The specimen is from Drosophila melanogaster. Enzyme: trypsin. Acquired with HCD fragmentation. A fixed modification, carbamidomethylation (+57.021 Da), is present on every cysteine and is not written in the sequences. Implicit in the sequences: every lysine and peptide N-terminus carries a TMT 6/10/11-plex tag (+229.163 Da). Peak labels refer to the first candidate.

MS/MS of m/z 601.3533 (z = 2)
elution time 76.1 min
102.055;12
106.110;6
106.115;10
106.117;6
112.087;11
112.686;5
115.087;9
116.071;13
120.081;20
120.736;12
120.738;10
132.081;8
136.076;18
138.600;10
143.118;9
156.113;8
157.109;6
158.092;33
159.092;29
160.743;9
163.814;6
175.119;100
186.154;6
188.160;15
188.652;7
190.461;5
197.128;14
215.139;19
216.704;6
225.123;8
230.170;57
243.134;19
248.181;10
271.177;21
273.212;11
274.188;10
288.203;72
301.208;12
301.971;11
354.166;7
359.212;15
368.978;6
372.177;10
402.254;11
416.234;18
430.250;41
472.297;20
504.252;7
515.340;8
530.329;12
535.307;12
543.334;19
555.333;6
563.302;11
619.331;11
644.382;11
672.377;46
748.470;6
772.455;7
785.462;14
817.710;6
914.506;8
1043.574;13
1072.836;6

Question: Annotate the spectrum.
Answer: y1 +R at 175.119, y2 +L at 288.203, y4 +LE at 530.329, y6 +IE at 772.455, b1 +A at 301.208, b2 +E at 430.250, b3 +I at 543.334, b4 +E at 672.377, b5 +L at 785.462, b6 +E at 914.506, y1-H2O at 157.109, y1-NH3 at 158.092, y2-NH3 at 271.177, a1 at 273.212, a2 at 402.254, a3 at 515.340, a4 at 644.382, int(EI-CO) at 215.139, int(EI-H2O) at 225.123, int(EI) at 243.134, int(EIE-H2O) at 354.166, int(EIE) at 372.177, imm(E) at 102.055, imm(R-NH3) at 112.087, tag ion at 230.170

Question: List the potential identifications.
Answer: AEIELELR
Estimated probability: 99%

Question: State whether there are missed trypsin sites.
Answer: No site was missed.

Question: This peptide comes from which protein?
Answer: LD10183p (CG4639, Q8T0D1), residues 139 to 146.